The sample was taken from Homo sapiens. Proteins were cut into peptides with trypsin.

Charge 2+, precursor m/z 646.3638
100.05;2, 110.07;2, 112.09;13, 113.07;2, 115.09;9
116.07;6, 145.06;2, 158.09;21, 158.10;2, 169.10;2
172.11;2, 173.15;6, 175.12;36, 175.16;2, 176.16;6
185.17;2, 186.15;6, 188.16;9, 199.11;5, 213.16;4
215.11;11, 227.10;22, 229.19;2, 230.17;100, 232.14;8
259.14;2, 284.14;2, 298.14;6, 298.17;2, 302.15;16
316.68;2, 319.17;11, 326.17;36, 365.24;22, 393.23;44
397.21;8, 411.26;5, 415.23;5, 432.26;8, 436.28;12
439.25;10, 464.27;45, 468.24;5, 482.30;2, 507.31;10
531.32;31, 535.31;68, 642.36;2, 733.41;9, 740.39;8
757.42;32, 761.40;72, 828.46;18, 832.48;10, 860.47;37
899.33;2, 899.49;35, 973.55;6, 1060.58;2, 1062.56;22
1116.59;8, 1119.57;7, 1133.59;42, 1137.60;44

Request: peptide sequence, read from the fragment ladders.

Precursor m/z 646.3638, charge 2+, neutral mass 1290.713 Da.

Take water plus a proton (19.018) as the start and read the y series from the C-terminus:
y1 175.12: +156.10 = R
y2 232.14: +57.02 = G
y3 319.17: +87.03 = S
y4 432.26: +113.09 = L/I
y5 531.32: +99.06 = V
y7 757.42: +226.10 = a gap, perhaps E + P
y8 828.46: +71.04 = A
y9 899.49: +71.03 = A
Step from the final y ion to the whole peptide (MH+): 392.23 = Y with the terminal +229.16

b ladder from the N-terminus, baseline proton = 1.007:
b1 393.23: +392.22 = Y with the terminal +229.16
b2 464.27: +71.04 = A
b3 535.31: +71.04 = A
b5 761.40: +226.09 = a gap, perhaps E + P
b6 860.47: +99.07 = V
b7 973.55: +113.08 = L/I
What remains between the final b ion and the whole peptide (MH+, less water)? 300.16 = residues not identified by this step

Result: [+229.1629]-YAA<gap 226.09>VLSGR, incomplete where a mass is shown. Read L as L or I.

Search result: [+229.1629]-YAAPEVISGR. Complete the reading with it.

226.09: PE, 226.095 by calculation
The peptide's calculated mass is 1290.713 Da.

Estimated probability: 99%
Fragment ions:
ion	m/z
Imm-R-NH3	112.09
int. SG	145.06
y1-NH3	158.09
int. AP	169.10
y1	175.12
int. VI-CO	185.17
int. PE-CO	199.11
int. VI	213.16
y2-NH3	215.11
int. PE	227.10
whole tag	230.17
y2	232.14
int. APE	298.14
y3-NH3	302.15
y3	319.17
int. PEV	326.17
a1	365.24
b1	393.23
int. APEV	397.21
y4-NH3	415.23
y4	432.26
a2	436.28
int. PEVI	439.25
b2	464.27
a3	507.31
y5	531.32
b3	535.31
y6-H2O	642.36
a5	733.41
y7-NH3	740.39
y7	757.42
b5	761.40
y8	828.46
a6	832.48
b6	860.47
y9	899.49
b7	973.55